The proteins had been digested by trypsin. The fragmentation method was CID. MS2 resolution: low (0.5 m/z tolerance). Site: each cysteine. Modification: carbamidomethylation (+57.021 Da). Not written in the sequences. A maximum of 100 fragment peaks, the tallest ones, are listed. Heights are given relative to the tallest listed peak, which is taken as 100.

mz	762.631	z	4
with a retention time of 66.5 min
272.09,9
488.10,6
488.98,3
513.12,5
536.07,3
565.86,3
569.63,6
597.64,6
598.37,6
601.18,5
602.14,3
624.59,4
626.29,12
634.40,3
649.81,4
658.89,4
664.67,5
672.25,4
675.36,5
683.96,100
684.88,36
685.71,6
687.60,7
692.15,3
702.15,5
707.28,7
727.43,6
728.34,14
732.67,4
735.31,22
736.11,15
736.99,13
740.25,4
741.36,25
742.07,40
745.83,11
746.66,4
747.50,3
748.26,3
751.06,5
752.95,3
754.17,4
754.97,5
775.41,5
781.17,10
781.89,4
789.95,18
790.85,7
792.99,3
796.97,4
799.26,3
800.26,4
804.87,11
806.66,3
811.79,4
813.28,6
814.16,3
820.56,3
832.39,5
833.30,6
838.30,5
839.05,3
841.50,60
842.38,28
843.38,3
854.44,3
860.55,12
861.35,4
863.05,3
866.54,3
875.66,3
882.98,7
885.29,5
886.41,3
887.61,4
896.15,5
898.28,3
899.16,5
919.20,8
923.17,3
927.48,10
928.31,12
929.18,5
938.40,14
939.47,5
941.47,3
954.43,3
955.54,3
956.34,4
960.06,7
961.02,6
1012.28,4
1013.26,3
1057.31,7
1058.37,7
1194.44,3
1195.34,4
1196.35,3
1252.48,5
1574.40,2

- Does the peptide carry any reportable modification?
  None to report.

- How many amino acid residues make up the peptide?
  Number of residues: 24.

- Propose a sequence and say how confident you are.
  {"RREIENLILNDPDFQHEDYNFLTR": 0.99}

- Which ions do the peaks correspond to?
  536.07 y4
813.28 y6
928.31 y7
1057.31 y8
1194.44 y9
735.31 y11 2+
841.50 y13 2+
1012.28 y16 2+
626.29 b10 2+
683.96 b11 2+
789.95 b13 2+
927.48 b15 2+
745.83 b18 3+
814.16 y6 13C
929.18 y7 13C

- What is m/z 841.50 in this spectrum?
  Peak m/z 841.50 -> y13 2+: the last 13 residues (PDFQHEDYNFLTR), charge 2+.

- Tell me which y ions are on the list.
  y4, y6, y7, y8, y9, y11, y13 and y16.